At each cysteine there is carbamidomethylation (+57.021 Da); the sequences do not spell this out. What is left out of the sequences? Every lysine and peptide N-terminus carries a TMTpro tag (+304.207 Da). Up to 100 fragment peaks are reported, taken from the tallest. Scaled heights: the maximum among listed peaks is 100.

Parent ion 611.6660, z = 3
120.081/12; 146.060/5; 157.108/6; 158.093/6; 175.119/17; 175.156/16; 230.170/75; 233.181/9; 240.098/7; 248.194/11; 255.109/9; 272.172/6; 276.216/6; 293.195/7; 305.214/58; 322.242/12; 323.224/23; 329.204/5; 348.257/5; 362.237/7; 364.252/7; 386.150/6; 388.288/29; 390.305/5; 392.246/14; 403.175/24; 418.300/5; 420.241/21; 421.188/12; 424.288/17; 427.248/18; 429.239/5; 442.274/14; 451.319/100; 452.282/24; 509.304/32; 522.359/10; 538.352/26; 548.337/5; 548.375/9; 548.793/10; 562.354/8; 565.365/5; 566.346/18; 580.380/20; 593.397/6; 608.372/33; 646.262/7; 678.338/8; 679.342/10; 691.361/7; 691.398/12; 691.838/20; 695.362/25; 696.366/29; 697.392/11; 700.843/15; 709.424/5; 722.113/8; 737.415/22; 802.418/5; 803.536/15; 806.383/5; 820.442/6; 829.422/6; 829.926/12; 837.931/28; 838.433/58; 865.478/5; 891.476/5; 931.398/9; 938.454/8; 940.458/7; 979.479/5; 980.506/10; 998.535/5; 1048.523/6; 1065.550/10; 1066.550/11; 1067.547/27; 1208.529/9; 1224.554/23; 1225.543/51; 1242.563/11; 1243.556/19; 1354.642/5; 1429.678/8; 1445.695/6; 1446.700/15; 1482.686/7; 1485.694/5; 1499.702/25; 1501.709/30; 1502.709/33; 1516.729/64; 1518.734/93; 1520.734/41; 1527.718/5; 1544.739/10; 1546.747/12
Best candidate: FGVEQDRMDK [0.99]
Mods: only the fixed ones
Monoisotopic mass: 1831.9748 Da
Precursor error: +0.8 ppm
Explained intensity: 27%
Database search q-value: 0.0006
Precursor neutral mass: 1831.976 Da
Residues the ladder does not order: none
What each peak is: 120.081 imm. F, 305.214 tag ion, 403.175 internal DRM, 424.288 a1, 427.248 y4++, 451.319 y1, 452.282 b1, 509.304 b2, 548.337 y2-H2O, 548.793 y6++, 566.346 y2, 580.380 a3, 608.372 b3, 691.361 y9++, 691.838 b9++, 697.392 y3, 709.424 a4, 737.415 b4, 865.478 b5, 980.506 b6

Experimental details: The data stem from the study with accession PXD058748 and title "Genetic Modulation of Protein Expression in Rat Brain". Sample organism: Rattus norvegicus. Experimental condition: material: whole brain. The peptides come from proteins digested with trypsin. Data were collected with HCD fragmentation on Orbitrap Fusion.